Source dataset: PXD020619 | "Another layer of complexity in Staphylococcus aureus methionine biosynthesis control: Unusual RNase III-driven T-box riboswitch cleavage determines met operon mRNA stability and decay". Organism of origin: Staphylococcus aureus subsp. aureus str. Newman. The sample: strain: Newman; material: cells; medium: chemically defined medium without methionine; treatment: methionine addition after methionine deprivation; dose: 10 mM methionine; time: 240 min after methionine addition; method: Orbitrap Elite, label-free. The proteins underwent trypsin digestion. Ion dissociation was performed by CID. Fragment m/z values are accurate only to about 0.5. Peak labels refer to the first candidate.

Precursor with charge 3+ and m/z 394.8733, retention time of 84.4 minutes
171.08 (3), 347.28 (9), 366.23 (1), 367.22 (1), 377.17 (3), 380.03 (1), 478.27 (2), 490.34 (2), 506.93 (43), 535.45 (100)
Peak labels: 347.28 -> y4^2, 506.93 -> y7^2 +GFD, 535.45 -> y8^2 +G, 171.08 -> b2 +LG
Potential peptides:
* LGGFDWFK(+57.02)R (35%)
* LGGFD(+57.02)WFKR (10%)
* another sequence or form (55%)
The site of the modification is ambiguous.
Observed mass: 1181.598 Da